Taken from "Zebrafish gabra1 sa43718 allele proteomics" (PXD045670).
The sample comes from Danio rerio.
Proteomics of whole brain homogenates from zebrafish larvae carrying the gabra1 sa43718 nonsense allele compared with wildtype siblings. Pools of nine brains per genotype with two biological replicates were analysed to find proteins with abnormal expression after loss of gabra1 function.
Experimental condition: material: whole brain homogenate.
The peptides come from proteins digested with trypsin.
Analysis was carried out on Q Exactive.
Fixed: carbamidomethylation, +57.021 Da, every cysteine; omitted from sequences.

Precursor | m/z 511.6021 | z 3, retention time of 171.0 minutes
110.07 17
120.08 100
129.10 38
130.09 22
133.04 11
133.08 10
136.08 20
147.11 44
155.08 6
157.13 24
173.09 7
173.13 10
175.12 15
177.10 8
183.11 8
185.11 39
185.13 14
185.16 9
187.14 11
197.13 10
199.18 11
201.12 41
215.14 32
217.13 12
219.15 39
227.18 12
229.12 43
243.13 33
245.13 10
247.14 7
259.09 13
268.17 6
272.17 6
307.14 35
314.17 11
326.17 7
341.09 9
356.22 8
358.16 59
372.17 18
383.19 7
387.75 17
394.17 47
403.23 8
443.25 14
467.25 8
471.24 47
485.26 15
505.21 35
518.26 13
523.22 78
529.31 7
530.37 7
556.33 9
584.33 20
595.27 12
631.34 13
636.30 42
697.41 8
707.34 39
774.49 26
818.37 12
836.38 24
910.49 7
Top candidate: VEEIILEAIESCK
Posterior probability: 99%
Lower-ranked matches: n/a
Precursor error: +2.7 ppm; Cleavages seen: 11 of 12; From protein: Heterochromatin protein 1-binding protein 3 (hp1bp3, A0A8M1NV21); Neutral mass: 1531.784 Da; Order taken from the database: V1-E2
Peak annotations: 147.11: y1 | 307.14: y2 | 394.17: y3 | 523.22: y4 | 636.30: y5 | 707.34: y6 | 836.38: y7 | 229.12: b2 | 358.16: b3 | 471.24: b4 | 584.33: b5 | 697.41: b6 | 129.10: y1-H2O | 130.09: y1-NH3 | 505.21: y4-H2O | 818.37: y7-H2O | 201.12: a2 | 443.25: a4 | 556.33: a5 | 157.13: int(AI-CO) | 185.13: int(AI) | 199.18: int(II-CO) | 215.14: int(EI-CO) | 227.18: int(II) | 243.13: int(EI) | 259.09: int(EE) | 314.17: int(LEA) | 356.22: int(EII) | 372.17: int(EEI) | 485.26: int(EEII) | 133.04: C(cam) immonium